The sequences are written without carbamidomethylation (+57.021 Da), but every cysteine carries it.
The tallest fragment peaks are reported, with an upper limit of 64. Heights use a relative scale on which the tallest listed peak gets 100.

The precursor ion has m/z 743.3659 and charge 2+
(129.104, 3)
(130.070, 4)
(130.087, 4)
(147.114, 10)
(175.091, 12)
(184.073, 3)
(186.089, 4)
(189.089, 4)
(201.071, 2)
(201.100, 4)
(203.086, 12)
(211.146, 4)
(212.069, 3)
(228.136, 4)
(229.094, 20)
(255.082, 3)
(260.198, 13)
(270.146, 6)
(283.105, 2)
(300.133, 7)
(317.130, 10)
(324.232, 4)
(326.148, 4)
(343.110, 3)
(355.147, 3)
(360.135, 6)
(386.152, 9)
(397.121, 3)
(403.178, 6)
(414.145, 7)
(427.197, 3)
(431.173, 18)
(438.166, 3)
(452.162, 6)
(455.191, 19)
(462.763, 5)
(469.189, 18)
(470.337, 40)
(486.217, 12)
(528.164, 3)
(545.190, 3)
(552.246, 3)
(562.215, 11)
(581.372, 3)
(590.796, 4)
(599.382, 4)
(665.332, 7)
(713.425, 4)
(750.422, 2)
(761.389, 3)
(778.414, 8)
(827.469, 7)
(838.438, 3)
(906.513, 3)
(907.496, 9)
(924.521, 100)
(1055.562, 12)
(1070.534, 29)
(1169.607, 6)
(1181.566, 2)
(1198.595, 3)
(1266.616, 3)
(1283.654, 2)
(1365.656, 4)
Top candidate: MANNMPNNEPILK (99%)
Molecular formula: C62H104N18O20S2 | Monoisotopic mass: 1484.7116 Da | Precursor mass error: +3.8 ppm | Matched intensity: 72% | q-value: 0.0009 | Taxon: Trichoplusia ni | Measured neutral mass: 1484.717 Da
Assignments: 129.104 -> y1-H2O, 130.087 -> y1-NH3, 147.114 -> y1, 175.091 -> a2, 186.089 -> int(AN), 201.100 -> int(NN-CO), 203.086 -> b2, 211.146 -> int(PI), 229.094 -> int(NN), 260.198 -> y2, 300.133 -> int(ANN), 317.130 -> b3, 324.232 -> int(PIL), 326.148 -> int(PNN), 360.135 -> int(NNM), 403.178 -> a4, 414.145 -> b4-NH3, 431.173 -> b4, 455.191 -> int(PNNE), 462.763 -> y8++, 470.337 -> y4, 545.190 -> b5-NH3, 552.246 -> int(PNNEP), 562.215 -> b5, 581.372 -> y5-H2O, 599.382 -> y5, 665.332 -> int(PNNEPI), 713.425 -> y6, 827.469 -> y7, 906.513 -> y8-H2O, 907.496 -> y8-NH3, 924.521 -> y8, 1055.562 -> y9, 1169.607 -> y10, 1266.616 -> y11-NH3, 1283.654 -> y11

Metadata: The sample was obtained from Trichoplusia ni. Conditions of this sample: strain: High Five cells; material: purified recombinant human UBR4/KCMF1/CALM1 complex with copurified insect proteins; extract: HisTrap affinity and size-exclusion purification. The digestion used trypsin. Acquisition: HCD on Orbitrap Exploris 480.